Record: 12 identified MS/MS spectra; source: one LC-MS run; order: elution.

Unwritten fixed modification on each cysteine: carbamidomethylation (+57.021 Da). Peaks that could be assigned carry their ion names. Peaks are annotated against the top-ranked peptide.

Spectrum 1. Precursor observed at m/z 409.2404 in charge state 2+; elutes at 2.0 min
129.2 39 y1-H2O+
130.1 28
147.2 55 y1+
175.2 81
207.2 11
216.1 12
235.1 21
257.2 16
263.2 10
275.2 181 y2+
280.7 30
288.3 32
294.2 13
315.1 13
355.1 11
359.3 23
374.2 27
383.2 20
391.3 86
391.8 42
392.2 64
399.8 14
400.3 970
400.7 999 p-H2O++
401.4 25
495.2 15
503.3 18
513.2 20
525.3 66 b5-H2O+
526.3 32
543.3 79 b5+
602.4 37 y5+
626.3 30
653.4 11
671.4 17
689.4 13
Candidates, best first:
* QSVIDKK (prob. 0.99)
Elemental formula: C35H64N10O12
Theoretical neutral mass: 816.4705 Da
Intensity explained: 46%
Cleavages seen: 3 of 6
Protein's organism: Prymnesium parvum

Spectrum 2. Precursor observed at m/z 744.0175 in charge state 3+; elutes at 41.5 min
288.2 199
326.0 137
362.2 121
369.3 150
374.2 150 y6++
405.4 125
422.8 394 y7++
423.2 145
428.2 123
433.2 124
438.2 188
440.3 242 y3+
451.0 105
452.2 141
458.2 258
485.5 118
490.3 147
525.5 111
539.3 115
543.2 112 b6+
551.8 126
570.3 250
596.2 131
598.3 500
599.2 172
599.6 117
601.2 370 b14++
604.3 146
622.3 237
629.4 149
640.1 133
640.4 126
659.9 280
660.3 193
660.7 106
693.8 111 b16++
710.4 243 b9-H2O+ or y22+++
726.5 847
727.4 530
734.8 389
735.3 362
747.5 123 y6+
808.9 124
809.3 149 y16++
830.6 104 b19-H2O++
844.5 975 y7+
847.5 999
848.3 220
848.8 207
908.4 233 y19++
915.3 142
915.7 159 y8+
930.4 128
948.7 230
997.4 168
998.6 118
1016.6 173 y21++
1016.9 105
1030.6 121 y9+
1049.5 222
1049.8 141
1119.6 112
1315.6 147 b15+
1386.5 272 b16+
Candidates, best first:
* TPSEGAAGGQSADADAPPPLHQR (prob. 0.90)
Elemental formula: C92H144N30O35
Theoretical neutral mass: 2229.0410 Da
Intensity explained: 29%
Cleavages seen: 9 of 22
Protein's organism: Prymnesium parvum

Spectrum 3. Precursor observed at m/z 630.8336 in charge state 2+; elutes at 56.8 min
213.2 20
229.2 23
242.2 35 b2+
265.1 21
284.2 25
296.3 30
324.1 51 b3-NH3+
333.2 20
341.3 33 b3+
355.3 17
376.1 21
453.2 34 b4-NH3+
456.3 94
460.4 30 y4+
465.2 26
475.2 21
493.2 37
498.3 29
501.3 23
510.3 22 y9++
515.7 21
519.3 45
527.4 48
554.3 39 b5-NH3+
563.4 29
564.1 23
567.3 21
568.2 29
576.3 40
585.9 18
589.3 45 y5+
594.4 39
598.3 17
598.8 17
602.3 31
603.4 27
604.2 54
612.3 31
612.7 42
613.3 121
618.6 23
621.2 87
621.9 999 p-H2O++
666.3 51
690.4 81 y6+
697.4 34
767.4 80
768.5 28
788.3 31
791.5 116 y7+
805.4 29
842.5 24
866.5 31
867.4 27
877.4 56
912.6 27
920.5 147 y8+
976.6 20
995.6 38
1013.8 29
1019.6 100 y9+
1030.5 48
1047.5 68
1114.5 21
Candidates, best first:
* QLVETTEELAK (prob. 0.99)
Elemental formula: C54H93N13O21
Theoretical neutral mass: 1259.6609 Da
Intensity explained: 49%
Cleavages seen: 6 of 10
Protein's organism: Prymnesium parvum

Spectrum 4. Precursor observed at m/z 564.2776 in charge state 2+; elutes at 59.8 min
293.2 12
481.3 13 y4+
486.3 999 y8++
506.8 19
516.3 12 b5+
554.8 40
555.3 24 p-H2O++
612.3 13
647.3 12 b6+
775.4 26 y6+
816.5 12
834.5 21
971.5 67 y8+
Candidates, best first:
* GVPVYMGYNK (prob. 0.90)
Elemental formula: C52H78N12O14S
Theoretical neutral mass: 1126.5481 Da
Intensity explained: 91%
Cleavages seen: 4 of 9
Protein's organism: Prymnesium parvum

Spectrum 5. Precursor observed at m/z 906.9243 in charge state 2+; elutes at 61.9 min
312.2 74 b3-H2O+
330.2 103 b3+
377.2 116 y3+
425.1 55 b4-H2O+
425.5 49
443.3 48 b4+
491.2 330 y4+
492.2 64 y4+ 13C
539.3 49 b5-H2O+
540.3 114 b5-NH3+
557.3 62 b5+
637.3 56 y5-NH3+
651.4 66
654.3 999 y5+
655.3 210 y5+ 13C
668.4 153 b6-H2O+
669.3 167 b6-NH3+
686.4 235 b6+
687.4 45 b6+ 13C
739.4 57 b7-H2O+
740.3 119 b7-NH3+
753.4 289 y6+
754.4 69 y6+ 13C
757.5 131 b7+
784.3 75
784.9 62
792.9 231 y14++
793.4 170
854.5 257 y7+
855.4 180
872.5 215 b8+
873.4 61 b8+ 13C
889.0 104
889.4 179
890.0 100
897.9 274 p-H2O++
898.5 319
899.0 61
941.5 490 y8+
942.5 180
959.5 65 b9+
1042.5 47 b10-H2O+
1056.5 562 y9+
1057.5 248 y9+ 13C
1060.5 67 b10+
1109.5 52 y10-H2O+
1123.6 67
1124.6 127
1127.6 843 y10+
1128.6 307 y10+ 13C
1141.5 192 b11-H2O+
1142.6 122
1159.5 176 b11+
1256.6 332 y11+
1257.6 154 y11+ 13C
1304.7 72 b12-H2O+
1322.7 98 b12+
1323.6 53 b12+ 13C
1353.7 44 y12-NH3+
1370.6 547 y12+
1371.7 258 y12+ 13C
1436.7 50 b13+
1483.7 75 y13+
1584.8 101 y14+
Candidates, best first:
* VETLNEADSTVYNTEK (prob. 0.99)
Elemental formula: C76H121N19O32
Theoretical neutral mass: 1811.8425 Da
Intensity explained: 84%
Cleavages seen: 12 of 15
Protein's organism: Prymnesium parvum

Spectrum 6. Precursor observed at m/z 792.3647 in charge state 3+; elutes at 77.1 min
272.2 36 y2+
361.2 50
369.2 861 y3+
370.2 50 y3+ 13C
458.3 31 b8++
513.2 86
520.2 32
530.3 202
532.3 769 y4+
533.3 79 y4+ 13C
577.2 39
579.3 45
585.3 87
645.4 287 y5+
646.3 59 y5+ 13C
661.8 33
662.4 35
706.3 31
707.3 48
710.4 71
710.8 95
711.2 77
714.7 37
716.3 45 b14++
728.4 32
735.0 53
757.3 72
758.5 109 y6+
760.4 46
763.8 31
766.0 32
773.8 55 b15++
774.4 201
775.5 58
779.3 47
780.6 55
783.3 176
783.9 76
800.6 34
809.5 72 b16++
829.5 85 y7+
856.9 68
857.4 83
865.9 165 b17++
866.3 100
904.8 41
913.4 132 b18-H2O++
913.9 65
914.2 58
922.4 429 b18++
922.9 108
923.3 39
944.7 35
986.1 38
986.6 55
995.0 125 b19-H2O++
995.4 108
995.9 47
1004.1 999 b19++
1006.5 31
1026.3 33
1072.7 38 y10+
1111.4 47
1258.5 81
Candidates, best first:
* SVADHQNYGDESGADALLYPPR (prob. 0.90)
Elemental formula: C102H151N29O37
Theoretical neutral mass: 2374.0826 Da
Intensity explained: 60%
Cleavages seen: 9 of 21
Protein's organism: Prymnesium parvum

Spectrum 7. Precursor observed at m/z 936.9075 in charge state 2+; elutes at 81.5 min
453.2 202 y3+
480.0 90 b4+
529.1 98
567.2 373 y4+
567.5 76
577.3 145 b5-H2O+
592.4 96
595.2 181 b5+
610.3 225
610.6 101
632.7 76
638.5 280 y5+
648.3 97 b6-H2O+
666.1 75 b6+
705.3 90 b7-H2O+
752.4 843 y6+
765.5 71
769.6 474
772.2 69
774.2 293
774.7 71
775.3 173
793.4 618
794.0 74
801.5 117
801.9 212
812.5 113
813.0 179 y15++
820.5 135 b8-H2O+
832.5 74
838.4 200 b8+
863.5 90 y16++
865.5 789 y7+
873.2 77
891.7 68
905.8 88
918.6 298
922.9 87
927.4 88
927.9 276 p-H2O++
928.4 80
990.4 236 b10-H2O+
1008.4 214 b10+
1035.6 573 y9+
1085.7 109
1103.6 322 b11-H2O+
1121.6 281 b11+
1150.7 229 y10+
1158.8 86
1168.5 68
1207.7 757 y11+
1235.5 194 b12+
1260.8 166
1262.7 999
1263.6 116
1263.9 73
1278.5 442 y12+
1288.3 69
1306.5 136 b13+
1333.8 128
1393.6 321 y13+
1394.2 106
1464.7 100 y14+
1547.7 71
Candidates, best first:
* FTCADAGDGLLNANYDR (prob. 0.99)
Elemental formula: C78H117N23O29S
Theoretical neutral mass: 1871.8108 Da
Intensity explained: 57%
Cleavages seen: 13 of 16
Protein's organism: Prymnesium parvum

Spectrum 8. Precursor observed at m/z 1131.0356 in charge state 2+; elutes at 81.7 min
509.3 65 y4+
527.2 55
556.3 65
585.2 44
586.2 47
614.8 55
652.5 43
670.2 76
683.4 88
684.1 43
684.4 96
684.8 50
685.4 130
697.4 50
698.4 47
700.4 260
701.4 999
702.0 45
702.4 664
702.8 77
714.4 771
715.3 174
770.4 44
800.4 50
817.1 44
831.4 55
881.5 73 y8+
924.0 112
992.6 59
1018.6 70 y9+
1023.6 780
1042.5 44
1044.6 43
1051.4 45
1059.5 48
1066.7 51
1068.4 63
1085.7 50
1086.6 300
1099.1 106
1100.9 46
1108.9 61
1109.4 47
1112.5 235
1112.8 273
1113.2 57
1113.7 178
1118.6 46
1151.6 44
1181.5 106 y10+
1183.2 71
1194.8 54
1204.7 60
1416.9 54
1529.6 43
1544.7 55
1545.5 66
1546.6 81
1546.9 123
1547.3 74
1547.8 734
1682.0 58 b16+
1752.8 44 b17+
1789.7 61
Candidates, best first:
* TGTLTTASM[Oxidation]TVYHETAATFNK (prob. 0.90)
Elemental formula: C97H153N25O35S
Theoretical neutral mass: 2260.0682 Da
Intensity explained: 5%
Cleavages seen: 5 of 20
Protein's organism: Prymnesium parvum

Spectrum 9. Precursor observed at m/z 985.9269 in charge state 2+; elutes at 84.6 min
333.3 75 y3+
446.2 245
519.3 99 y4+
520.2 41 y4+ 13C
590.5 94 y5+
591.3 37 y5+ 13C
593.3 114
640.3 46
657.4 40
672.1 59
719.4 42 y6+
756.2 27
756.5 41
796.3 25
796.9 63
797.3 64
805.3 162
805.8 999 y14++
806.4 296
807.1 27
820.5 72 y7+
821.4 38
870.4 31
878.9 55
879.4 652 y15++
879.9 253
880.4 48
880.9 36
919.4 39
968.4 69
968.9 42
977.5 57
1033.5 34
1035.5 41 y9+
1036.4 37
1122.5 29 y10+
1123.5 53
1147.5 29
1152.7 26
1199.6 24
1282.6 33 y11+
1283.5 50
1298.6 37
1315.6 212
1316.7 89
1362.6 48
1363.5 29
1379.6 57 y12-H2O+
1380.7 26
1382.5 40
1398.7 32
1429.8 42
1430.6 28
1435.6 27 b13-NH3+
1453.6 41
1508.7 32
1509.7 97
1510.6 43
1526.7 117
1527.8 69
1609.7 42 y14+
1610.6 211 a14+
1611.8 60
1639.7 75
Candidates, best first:
* TLFPDDCSSQTEAWGTR (prob. 0.90)
Elemental formula: C83H123N23O31S
Theoretical neutral mass: 1969.8476 Da
Intensity explained: 44%
Cleavages seen: 10 of 16

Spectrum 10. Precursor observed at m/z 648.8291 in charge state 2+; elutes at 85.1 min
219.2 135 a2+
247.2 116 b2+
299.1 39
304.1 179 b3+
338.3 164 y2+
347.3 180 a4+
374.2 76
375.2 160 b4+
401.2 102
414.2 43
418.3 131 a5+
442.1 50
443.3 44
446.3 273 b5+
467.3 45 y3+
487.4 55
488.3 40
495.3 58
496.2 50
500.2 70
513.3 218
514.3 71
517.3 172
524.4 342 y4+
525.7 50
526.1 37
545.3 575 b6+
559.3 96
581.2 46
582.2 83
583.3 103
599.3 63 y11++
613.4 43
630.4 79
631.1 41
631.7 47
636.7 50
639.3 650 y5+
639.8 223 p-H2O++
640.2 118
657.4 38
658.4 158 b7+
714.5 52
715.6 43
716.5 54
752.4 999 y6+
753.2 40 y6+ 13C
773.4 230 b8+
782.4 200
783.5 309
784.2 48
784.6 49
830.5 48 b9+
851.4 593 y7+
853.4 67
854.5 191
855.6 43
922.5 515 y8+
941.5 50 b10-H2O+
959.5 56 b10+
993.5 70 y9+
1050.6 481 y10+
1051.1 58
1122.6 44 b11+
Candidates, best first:
* VFGAAVLDGEYR (prob. 0.99)
Elemental formula: C59H89N15O18
Theoretical neutral mass: 1295.6510 Da
Intensity explained: 68%
Cleavages seen: 11 of 11
Protein's organism: Prymnesium parvum

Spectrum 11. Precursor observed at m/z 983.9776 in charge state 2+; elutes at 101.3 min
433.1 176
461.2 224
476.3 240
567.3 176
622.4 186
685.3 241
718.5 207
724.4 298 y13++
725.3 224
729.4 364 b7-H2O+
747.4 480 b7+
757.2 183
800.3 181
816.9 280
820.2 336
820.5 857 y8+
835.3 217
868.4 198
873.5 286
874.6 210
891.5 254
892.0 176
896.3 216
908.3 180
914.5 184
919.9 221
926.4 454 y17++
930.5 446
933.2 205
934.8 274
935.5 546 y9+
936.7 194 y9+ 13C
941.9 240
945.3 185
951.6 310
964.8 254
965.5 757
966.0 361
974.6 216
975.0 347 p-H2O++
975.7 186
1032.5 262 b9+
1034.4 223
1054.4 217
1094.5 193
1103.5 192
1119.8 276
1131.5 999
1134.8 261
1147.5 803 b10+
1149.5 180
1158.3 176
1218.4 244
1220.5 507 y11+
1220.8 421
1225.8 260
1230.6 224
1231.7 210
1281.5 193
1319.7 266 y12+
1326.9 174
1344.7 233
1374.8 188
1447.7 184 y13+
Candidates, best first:
* DTMGDKVWVDPLSGTAFK (prob. 0.90)
Elemental formula: C88H135N21O28S
Theoretical neutral mass: 1965.9506 Da
Intensity explained: 30%
Cleavages seen: 6 of 17
Protein's organism: Prymnesium parvum

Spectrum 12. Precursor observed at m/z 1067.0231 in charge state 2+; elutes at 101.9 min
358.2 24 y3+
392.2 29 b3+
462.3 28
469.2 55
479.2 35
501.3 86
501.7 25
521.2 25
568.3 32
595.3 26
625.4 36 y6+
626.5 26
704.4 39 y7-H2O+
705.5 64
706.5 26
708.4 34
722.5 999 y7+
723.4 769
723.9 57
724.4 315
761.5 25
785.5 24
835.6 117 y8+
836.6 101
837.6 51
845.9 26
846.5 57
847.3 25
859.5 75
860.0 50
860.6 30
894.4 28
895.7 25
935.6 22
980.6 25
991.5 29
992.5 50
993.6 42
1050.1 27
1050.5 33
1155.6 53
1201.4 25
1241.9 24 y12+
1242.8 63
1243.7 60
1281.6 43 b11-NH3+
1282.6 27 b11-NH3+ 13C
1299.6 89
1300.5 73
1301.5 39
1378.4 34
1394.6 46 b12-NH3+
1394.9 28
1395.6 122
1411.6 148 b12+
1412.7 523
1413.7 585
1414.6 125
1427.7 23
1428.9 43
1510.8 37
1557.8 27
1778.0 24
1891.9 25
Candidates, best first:
* MPYWEGQSYGVIPPGINPK (prob. 0.90)
Elemental formula: C100H145N23O27S
Theoretical neutral mass: 2132.0401 Da
Intensity explained: 26%
Cleavages seen: 6 of 18
Protein's organism: Prymnesium parvum

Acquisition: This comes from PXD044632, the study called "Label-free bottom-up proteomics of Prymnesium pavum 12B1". The sample comes from Prymnesium parvum. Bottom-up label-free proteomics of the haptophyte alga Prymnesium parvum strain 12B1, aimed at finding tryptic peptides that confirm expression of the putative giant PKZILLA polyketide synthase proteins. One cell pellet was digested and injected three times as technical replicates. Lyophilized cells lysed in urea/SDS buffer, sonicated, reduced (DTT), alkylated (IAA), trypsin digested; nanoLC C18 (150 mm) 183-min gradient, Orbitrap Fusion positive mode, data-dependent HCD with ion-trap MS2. Conditions of this sample: strain: 12B1; material: lyophilized cell pellet; extract: tryptic peptides (urea/SDS lysate). Proteolytic enzyme: trypsin. Which instrument and fragmentation? Orbitrap Fusion and CID. Low-resolution MS/MS; allow 0.5 m/z on fragment masses.